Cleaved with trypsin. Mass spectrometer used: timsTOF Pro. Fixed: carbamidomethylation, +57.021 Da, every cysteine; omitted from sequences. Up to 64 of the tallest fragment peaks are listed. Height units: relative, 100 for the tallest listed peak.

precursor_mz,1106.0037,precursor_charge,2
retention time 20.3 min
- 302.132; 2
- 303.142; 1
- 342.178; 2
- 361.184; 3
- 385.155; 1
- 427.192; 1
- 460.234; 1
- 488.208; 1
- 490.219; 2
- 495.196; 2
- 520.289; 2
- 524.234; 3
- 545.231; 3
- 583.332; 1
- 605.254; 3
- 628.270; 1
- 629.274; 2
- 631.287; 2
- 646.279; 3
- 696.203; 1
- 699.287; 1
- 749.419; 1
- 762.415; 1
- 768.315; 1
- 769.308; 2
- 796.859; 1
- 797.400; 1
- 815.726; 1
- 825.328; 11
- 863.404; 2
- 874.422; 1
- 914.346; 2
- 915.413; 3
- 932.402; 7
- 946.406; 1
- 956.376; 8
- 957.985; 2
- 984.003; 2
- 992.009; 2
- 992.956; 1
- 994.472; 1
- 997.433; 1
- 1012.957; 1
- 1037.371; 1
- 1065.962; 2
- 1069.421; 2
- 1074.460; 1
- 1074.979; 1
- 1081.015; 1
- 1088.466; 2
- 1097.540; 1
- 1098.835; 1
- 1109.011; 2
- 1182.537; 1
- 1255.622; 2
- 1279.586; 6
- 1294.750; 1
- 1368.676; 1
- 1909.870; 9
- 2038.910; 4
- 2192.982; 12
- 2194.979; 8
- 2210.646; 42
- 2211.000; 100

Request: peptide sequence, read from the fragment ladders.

The neutral mass calculated from the precursor m/z 1106.0037 and charge 2+ is 2209.993 Da.

Beginning at water plus a proton (19.018), read the y ions from the C-terminus:
y? 361.184: +342.166 = perhaps R + W (order unknown)
y? 490.219: +129.035 = E
y? 605.254: +115.035 = D
y? 768.315: +163.061 = Y
y? 825.328: +57.013 = G
y? 956.376: +131.048 = M
y? 1182.537: +226.161 = maybe L/I + L/I
y? 1279.586: +97.049 = P
y? 1909.870: +630.284 = a gap (residues unknown)
y? 2038.910: +129.040 = E
Beyond the last y ion, up to the whole peptide (MH+): 172.09 = perhaps A + T (order unknown)

b series, read from the N-terminus, starting from a proton (1.007):
b? 302.132: +301.125 = perhaps D + W (order unknown)
b? 488.208: +186.076 = W
b? 545.231: +57.023 = G
b? 646.279: +101.048 = T
b? 932.402: +286.123 = a gap (residues unknown)
b? 1255.622: +323.220 = a gap (residues unknown)

These steps get as far as <gap 172.09>EWGT<gap 286.123>P<gap 226.161>MGYDE<gap 342.166>, leaving the gaps open.

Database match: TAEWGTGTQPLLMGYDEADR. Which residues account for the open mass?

TA accounts for the 172.09 gap (calc. 172.085).
GTQ accounts for the 286.123 gap (calc. 286.128).
LL accounts for the 226.161 gap (calc. 226.168).
ADR accounts for the 342.166 gap (calc. 342.165).
The peptide's calculated mass is 2209.995 Da.

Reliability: very strong
Peak annotations:
2211.00  precursor
825.33  y7
1909.87  y17
956.38  y8
932.40  b9
1279.59  y11
2038.91  y18
605.25  y5
545.23  b5
646.28  b6
361.18  y3
1255.62  b12
490.22  y4
302.13  b3
631.29  y11-H2O++
1368.68  b13-H2O
1182.54  y10
488.21  b4
768.32  y6
628.27  b6-H2O